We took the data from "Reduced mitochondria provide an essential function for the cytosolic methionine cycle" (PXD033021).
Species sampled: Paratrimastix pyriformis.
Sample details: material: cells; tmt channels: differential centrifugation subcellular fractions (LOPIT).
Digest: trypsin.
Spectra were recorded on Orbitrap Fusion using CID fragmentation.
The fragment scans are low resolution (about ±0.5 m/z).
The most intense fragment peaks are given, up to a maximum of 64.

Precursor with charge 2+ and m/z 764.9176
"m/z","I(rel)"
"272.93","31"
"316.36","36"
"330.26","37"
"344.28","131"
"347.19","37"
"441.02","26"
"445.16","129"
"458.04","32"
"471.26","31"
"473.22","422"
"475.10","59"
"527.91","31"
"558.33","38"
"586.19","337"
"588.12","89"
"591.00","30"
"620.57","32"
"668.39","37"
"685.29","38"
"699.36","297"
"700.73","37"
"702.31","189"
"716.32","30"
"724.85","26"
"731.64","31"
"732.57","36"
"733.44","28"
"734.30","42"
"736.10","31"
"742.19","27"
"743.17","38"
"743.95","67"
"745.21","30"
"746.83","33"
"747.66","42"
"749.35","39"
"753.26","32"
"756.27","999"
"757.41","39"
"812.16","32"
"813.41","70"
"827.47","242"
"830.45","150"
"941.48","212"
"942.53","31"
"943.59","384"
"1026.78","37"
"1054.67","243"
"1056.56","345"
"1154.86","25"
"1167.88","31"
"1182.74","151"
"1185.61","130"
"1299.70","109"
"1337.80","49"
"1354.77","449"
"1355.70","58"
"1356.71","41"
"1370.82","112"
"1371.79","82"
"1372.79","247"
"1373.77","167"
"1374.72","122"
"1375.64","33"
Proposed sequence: (+229.16)-NEILQNIQGDR (prob. 99%)
Modified residues: a TMT 6/10/11-plex tag on the N-terminus
Matched intensity: 74%
Backbone bonds with an ion: 9 of 10
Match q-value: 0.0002
Observed mass: 1527.821 Da
Order not fixed by the main ion series: G9-D10
Peak labels: y3 at 347.19, y4 at 475.10, y5 at 588.12, y6 at 702.31, y7 at 830.45, y8 at 943.59, y9 at 1056.56, y10 at 1185.61, b1 at 344.28, b2 at 473.22, b3 at 586.19, b4 at 699.36, b5 at 827.47, b6 at 941.48, b7 at 1054.67, b8 at 1182.74, b10 at 1354.77, y3-17 at 330.26, y6-17 at 685.29, y7-17 at 813.41, b10-17 at 1337.80, a1 at 316.36, a2 at 445.16, a3 at 558.33, precursor-18^2 at 756.27, b6 iso1 at 942.53, b10 iso1 at 1355.70